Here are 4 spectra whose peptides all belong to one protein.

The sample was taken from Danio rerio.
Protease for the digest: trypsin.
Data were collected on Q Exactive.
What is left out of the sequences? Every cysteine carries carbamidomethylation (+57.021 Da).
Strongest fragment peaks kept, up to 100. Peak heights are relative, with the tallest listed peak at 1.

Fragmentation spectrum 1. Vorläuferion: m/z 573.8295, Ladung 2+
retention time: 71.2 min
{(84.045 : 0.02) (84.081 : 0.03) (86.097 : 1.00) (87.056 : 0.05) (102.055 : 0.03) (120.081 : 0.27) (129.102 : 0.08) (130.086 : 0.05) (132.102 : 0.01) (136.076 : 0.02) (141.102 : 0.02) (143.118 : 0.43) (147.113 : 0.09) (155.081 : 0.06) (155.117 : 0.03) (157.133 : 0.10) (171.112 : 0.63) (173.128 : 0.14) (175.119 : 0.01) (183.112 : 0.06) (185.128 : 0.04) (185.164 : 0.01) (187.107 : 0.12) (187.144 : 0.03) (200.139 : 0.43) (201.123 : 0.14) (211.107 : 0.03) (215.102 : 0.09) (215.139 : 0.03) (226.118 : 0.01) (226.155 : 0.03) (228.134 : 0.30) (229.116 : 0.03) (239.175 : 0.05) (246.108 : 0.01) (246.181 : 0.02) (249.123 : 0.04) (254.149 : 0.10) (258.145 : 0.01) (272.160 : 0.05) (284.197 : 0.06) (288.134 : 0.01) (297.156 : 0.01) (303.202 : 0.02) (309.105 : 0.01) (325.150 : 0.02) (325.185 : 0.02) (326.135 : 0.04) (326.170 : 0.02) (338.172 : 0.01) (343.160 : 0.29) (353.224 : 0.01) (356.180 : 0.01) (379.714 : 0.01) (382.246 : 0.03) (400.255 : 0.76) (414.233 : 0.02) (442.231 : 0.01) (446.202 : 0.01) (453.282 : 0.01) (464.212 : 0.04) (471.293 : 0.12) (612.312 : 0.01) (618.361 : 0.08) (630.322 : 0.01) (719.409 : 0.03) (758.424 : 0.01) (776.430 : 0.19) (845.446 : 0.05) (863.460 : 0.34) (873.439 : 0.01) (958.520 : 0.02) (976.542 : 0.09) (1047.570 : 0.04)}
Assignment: VALSGTFAPGVK
ID confidence: 99%
Fragment annotation: y1 +K (147.113); y2 +V (246.181); y3 +G (303.202); y4 +P (400.255); y5 +A (471.293); y6 +F (618.361); y7 +T (719.409); y8 +G (776.430); y9 +S (863.460); y10 +L (976.542); b2 +VA (171.112); b3 +L (284.197); y1-H2O (129.102); y1-NH3 (130.086); y4-H2O (382.246); y8-H2O (758.424); y8-H2O²⁺ (379.714); y9-H2O (845.446); a2 (143.118); internal PG (155.081); internal AL-CO (157.133); internal LS-CO (173.128); internal LS-H2O (183.112); internal AL (185.128); internal LS (201.123); internal APG (226.118); internal SGT (246.108); internal TF (249.123); internal PGV (254.149); internal LSG (258.145); internal ALS (272.160); internal APGV (325.185); Imm-K-NH3 (84.081); Imm-L/I (86.097); Imm-F (120.081)

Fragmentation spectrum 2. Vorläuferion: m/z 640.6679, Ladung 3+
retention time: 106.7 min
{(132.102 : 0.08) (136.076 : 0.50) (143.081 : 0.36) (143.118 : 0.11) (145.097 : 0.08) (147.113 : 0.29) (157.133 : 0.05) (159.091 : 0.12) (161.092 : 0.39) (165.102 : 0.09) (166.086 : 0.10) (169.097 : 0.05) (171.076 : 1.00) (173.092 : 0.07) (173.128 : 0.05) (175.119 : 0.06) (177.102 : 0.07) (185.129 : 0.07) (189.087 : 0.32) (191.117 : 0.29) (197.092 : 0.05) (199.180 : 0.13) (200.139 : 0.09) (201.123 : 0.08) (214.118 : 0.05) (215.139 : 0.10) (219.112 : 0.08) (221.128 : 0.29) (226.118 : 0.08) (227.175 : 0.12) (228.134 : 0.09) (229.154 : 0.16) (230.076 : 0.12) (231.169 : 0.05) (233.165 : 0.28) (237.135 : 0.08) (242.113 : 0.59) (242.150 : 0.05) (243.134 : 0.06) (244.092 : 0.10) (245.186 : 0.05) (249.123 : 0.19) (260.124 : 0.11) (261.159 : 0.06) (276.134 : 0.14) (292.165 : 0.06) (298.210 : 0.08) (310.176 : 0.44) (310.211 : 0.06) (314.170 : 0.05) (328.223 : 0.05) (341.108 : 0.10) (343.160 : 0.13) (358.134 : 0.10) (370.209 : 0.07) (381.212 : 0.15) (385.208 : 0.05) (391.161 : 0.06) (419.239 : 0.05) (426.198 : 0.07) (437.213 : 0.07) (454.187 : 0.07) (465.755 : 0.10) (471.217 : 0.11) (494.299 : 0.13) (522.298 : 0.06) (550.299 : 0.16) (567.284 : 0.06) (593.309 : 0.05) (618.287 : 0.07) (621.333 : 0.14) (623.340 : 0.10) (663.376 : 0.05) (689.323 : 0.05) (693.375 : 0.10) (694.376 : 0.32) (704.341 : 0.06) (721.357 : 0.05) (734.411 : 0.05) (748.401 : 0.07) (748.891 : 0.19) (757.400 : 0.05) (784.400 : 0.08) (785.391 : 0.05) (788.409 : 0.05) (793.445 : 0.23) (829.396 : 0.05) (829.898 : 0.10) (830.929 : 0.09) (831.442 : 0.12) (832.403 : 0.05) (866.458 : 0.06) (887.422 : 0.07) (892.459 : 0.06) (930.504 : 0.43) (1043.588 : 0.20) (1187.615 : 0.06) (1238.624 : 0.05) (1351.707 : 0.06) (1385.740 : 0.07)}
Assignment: STAFQDNLIHVAELAYK
ID confidence: 99%
Fragment annotation: y1 +K (147.113); y2 +Y (310.176); y3 +A (381.212); y4 +L (494.299); y5 +E (623.340); y6 +A (694.376); y7 +V (793.445); y8 +H (930.504); y8²⁺ (465.755); y9 +I (1043.588); y9²⁺ (522.298); y12 +DNL (1385.740); y12²⁺ (693.375); y13²⁺ +Q (757.400); y15²⁺ +AF (866.458); b2 +ST (189.087); b3 +A (260.124); y2-H2O (292.165); y13-H2O²⁺ (748.401); y13-NH3²⁺ (748.891); b2-H2O (171.076); b3-H2O (242.113); a2 (161.092); internal TA-CO (145.097); internal LA-CO (157.133); internal TA (173.092); internal LA (185.129); internal AF-CO (191.117); internal LI-CO (199.180); internal NL-CO (200.139); internal EL-CO (215.139); internal AF (219.112); internal LI (227.175); internal NL (228.134); internal DN (230.076); internal HV (237.135); internal EL (243.134); internal QD (244.092); internal FQ (276.134); internal AEL (314.170); internal DNL (343.160); internal QDN (358.134); internal AELA (385.208); internal FQD (391.161); internal HVAE (437.213); internal QDNL (471.217); Imm-Y (136.076)

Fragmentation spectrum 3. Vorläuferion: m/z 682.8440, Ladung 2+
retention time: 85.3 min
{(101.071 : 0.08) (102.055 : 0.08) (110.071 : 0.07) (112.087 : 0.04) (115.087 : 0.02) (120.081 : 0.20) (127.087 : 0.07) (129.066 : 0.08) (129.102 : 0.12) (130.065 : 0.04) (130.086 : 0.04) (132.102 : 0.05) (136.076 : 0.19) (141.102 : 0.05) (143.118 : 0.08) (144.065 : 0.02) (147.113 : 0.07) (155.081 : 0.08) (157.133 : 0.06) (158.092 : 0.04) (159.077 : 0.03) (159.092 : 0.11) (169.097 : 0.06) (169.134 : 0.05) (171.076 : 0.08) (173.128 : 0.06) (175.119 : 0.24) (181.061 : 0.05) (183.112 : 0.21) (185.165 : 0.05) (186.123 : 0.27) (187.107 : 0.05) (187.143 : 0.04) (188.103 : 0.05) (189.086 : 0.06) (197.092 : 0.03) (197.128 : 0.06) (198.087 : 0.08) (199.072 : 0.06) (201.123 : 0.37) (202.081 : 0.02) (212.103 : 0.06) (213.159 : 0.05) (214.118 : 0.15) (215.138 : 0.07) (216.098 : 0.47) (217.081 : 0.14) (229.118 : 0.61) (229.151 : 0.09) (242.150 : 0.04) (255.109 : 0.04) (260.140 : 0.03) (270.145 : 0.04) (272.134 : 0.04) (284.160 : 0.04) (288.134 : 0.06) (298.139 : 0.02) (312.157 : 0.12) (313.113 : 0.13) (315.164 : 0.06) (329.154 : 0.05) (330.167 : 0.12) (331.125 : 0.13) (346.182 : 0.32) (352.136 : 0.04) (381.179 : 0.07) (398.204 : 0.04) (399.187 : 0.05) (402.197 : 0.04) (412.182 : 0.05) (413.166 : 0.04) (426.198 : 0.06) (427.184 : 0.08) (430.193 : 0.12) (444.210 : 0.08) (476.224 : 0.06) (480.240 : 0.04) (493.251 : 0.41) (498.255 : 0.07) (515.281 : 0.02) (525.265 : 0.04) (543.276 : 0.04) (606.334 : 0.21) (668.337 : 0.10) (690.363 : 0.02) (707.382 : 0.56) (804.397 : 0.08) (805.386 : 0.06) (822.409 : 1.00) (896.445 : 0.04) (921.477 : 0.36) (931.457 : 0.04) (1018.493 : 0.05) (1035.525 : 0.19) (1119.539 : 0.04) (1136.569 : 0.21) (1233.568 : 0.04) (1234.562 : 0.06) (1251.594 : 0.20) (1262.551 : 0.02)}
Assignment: IDTNVDTLFGNR
ID confidence: 99%
Fragment annotation: y1 +R (175.119); y3 +GN (346.182); y4 +F (493.251); y5 +L (606.334); y6 +T (707.382); y7 +D (822.409); y8 +V (921.477); y9 +N (1035.525); y10 +T (1136.569); y11 +D (1251.594); b2 +ID (229.118); b3 +T (330.167); b4 +N (444.210); b5 +V (543.276); y1-NH3 (158.092); y2-NH3 (272.134); y3-NH3 (329.154); y4-NH3 (476.224); y7-H2O (804.397); y7-NH3 (805.386); y9-NH3 (1018.493); y10-NH3 (1119.539); y11-NH3 (1234.562); b3-H2O (312.157); b4-H2O (426.198); b4-NH3 (427.184); b5-H2O (525.265); a2 (201.123); a5 (515.281); internal NV-CO (186.123); internal TL-CO (187.143); internal TN-CO (188.103); internal DT-CO (189.086); internal TL-H2O (197.128); internal TN-H2O (198.087); internal DT-H2O (199.072); internal NV (214.118); internal TL (215.138); internal TN (216.098); internal DT (217.081); internal DTN-H2O (313.113); internal TNV (315.164); internal DTN (331.125); internal DTNV (430.193); Imm-R-NH3 (112.087); Imm-F (120.081)

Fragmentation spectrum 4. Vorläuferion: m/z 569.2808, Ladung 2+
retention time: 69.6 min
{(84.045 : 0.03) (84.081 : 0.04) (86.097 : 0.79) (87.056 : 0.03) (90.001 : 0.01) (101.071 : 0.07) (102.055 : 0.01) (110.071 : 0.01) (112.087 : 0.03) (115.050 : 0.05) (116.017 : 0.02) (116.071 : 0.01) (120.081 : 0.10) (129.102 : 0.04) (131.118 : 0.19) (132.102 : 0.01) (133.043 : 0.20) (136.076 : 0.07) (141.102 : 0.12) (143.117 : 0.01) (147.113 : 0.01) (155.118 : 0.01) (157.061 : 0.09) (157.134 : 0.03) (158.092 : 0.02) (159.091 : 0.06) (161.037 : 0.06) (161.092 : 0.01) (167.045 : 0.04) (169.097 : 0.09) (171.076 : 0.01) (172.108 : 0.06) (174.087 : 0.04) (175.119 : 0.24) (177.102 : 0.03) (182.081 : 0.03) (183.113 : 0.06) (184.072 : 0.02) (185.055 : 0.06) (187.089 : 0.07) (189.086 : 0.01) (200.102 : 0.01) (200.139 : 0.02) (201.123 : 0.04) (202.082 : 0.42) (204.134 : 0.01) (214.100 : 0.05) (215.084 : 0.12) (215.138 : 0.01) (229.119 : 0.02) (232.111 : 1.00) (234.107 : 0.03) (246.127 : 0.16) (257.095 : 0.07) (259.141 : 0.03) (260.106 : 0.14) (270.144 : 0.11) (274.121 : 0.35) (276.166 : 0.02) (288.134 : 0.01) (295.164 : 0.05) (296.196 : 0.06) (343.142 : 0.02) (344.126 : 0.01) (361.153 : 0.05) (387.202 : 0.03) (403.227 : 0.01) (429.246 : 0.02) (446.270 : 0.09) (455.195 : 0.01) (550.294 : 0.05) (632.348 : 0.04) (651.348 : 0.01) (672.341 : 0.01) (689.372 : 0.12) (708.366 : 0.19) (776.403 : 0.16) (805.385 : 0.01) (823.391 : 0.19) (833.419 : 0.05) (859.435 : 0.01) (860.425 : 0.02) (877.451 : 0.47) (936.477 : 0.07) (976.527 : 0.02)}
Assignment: SNIDGTFLDR
ID confidence: 99%
Fragment annotation: y1 +R (175.119); y3 +LD (403.227); y4 +F (550.294); y5 +T (651.348); y6 +G (708.366); y7 +D (823.391); y8 +I (936.477); b2 +SN (202.082); y1-NH3 (158.092); y7-H2O (805.385); b2-H2O (184.072); b2-NH3 (185.055); a2 (174.087); Imm-L/I (86.097); Imm-N (87.056); Imm-R-NH3 (112.087); Imm-F (120.081)
Probably mixed in: CVTSGWGLTR (2+, m/z 568.78): b2 (260.106); y2 (276.166); b3 (361.153); y4 (446.270); y5 (632.348); y6 (689.372); y7 (776.403); y8 (877.451)

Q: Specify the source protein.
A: Apolipoprotein Bb, tandem duplicate 1 isoform X1 (apobb.1, A0A8M2B7H0).